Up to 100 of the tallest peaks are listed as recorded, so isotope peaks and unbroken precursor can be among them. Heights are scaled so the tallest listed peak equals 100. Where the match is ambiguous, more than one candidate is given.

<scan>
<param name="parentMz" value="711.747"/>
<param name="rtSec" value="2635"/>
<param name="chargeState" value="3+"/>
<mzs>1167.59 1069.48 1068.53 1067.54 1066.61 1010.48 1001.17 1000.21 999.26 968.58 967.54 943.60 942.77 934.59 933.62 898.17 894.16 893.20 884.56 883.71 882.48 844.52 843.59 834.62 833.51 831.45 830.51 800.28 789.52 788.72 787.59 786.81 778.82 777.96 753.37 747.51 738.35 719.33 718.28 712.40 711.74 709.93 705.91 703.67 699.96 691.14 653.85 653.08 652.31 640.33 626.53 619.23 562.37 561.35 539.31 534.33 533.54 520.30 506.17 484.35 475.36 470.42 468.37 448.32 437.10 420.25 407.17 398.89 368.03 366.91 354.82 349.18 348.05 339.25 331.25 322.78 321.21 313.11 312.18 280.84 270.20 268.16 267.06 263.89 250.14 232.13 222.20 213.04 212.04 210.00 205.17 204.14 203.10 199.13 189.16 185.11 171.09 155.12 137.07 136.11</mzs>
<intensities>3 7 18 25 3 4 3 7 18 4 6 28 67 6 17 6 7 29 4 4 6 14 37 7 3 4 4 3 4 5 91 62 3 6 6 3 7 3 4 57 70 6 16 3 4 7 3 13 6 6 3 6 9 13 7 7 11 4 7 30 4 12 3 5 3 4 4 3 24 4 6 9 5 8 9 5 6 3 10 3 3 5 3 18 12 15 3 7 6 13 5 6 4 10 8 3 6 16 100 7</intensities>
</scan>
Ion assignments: 155.12 -> y1 +K(+8.01), 268.16 -> y2 +I, 339.25 -> y3 +A, 468.37 -> y4 +E, 539.31 -> y5 +A, 753.37 -> y7 +IT, 882.48 -> y8 +E, 1010.48 -> y9 +Q, 1067.54 -> y10 +G, 652.31 -> y12^2+ +HV, 786.81 -> y15^2+ +PGD, 843.59 -> y16^2+ +L, 893.20 -> y17^2+ +V, 942.77 -> y18^2+ +V, 999.26 -> y19^2+ +I, 250.14 -> b2 +K(+8.01)I, 349.18 -> b3 +V, 448.32 -> b4 +V, 561.35 -> b5 +L, 830.51 -> b8 +PGD, 967.54 -> b9 +H, 484.35 -> b9^2+, 1066.61 -> b10 +V, 747.51 -> b14^2+, 833.51 -> b16^2+ +TA, 137.07 -> y1-H2O, 232.13 -> b2-H2O, 331.25 -> b3-H2O, 222.20 -> a2, 933.62 -> b18^2+ or y18-H2O^2+, 705.91 -> precursor-H2O^3+, 968.58 -> b9 isotope, 1068.53 -> y10 isotope
Putative peptide: K(+8.01)IVVLPGDHVGQEITAEAIK(+8.01)
Confidence: near certain, 99%
Mods: a heavy SILAC label on K1 and a heavy SILAC label on K20
Theoretical neutral mass: 2132.2176 Da
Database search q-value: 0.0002
Source protein: 3-isopropylmalate dehydrogenase (LEU2, P04173)
Protein positions: 6-25
Organism: Saccharomyces cerevisiae

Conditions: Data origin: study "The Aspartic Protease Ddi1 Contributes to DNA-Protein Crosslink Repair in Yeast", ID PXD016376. Source organism: Saccharomyces cerevisiae. Digest: trypsin. Acquisition details: instrument Orbitrap Fusion, fragmentation HCD. MS2 resolution: low (0.5 m/z tolerance).